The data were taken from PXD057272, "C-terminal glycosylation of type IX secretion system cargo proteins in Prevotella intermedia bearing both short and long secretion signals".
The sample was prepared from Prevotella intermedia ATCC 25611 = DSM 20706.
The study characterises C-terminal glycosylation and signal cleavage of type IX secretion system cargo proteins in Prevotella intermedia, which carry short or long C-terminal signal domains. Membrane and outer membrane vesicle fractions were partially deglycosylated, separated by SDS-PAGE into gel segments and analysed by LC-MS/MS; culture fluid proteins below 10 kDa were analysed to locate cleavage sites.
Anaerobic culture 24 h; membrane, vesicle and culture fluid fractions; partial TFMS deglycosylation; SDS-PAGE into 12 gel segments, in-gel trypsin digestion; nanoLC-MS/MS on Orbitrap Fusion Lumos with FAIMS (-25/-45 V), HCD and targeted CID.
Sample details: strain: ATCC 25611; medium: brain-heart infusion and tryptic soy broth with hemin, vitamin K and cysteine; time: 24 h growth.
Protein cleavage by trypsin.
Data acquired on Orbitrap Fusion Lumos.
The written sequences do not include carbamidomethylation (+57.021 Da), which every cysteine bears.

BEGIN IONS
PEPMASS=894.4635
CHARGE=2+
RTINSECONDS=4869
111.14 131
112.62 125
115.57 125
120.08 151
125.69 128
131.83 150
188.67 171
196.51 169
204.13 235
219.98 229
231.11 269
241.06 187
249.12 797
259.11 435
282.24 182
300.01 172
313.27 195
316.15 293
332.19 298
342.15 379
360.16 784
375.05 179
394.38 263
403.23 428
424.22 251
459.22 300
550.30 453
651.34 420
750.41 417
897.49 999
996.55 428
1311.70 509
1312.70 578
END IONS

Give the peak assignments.
imm(F) (120.08), y2 (204.13), a2 (249.12), b2-H2O (259.11), internal SDL (316.15), y3 (332.19), b3-H2O (360.16), y4 (403.23), b4-H2O (459.22), y5 (550.30), y6 (651.34), y7 (750.41), y8 (897.49), y9 (996.55), y12 (1311.70), y12 iso1 (1312.70)

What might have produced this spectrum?
EFTVSDLVFVTFAQGK, probability 99%

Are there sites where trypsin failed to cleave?
No missed sites.